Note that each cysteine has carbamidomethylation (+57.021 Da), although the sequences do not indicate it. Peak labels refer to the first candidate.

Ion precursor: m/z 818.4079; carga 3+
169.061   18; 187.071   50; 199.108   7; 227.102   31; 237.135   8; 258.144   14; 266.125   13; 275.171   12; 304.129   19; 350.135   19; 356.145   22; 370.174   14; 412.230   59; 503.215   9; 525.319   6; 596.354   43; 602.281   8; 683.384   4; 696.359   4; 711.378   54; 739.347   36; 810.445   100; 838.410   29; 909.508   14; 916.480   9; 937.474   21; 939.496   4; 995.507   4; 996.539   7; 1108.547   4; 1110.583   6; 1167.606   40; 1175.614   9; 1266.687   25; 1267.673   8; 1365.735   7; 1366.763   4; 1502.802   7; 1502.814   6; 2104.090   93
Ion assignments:
- y(7), 810.445
- y(19), 2104.090
- y(3), 412.230
- y(6), 711.378
- b(2), 187.071
- y(5), 596.354
- y(11), 1167.606
- int(PE), 227.102
- y(12), 1266.687
- int(PEE), 356.145
- b(3), 350.135
- b(2)-H2O, 169.061
- y(2)-NH3, 258.144
- y(8), 909.508
- int(HQ), 266.125
- y(2), 275.171
- int(PEEF), 503.215
- int(PEEFV), 602.281
- int(VH), 237.135
- int(PE-CO), 199.108
- y(13), 1365.735
- y(9), 996.539
- y(14), 1502.802
- y(10), 1110.583
- y(4), 525.319
- y(17)++, 939.496
- y(18)-NH3++, 995.507
- y(13)++, 683.384
Likeliest peptide: EGYPEEFVHVVGNSVVDAIHQK
Chance of being right: 99%
Not ruled out: nothing close
Modifications: none; Elemental formula: C110H165N29O35; Calculated monoisotopic mass: 2452.2023 Da; Mass error: -0.2 ppm; Explained intensity: 81%; Source protein: Putative UDP-N-acetylglucosamine 2-epimerase (wecB, A0A060HHY9); Protein positions: 235-256; Organism: Nitrososphaera viennensis; Observed mass: 2452.202 Da; Order not fixed by the main ion series: E1-G2, P4-E5, E6-V8, Q21-K22

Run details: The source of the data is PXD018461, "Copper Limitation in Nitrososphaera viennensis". Organism of origin: Nitrososphaera viennensis EN76. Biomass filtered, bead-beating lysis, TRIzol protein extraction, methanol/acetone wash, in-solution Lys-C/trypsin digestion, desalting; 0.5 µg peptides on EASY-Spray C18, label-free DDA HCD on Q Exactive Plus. Recorded for this sample: strain: EN76; material: cells; treatment: copper limitation (TETA chelator); time: 13 days; extract: TRIzol protein extract. Cleaved with trypsin. The peptides were measured on Q Exactive Plus. These are deconvoluted peaks, so an ion of higher charge, the precursor included, can appear at its 1+ m/z.